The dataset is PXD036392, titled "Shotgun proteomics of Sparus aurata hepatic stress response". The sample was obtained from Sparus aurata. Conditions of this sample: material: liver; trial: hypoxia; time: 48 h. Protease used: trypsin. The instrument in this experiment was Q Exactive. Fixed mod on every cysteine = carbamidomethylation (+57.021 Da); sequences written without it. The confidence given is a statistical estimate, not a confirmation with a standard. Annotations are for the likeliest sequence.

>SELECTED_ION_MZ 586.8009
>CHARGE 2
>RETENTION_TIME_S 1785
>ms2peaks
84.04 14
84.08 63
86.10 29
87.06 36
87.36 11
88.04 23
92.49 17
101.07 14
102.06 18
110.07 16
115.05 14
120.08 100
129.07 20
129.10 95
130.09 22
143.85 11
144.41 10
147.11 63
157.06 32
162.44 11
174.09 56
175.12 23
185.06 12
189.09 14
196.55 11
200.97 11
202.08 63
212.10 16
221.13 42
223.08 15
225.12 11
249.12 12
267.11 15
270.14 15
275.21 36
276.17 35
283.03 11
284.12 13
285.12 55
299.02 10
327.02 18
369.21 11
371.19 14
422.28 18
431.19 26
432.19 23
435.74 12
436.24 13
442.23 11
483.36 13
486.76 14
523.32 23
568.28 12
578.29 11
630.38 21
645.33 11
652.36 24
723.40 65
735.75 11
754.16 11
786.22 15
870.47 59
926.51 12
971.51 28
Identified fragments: 147.11 y1; 275.21 y2; 422.28 y3; 523.32 y4; 652.36 y5; 723.40 y6; 870.47 y7; 435.74 y7++; 971.51 y8; 202.08 b2; 129.10 y1-H2O; 130.09 y1-NH3; 185.06 b2-NH3; 285.12 b3-H2O; 432.19 b4-H2O; 87.06 a1; 174.09 a2; 578.29 prec-NH3++; 189.09 internal ST; 221.13 internal TF-CO; 249.12 internal TF; 276.17 internal FK; 84.04 imm(E-H2O); 84.08 imm(K-NH3); 102.06 imm(E); 120.08 imm(F); 436.24 y7++ isotope
Peptide candidates:
- NSTFAETFKK	confident
Mods: none | Formula: C53H81N13O17 | Calculated mass: 1171.5873 Da | Error: -0.1 ppm | Bonds covered: 8 of 9 | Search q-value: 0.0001 | From protein: Transketolase (TKTL2, A0A671USA3) | Taxon: Sparus aurata | Observed mass: 1171.587 Da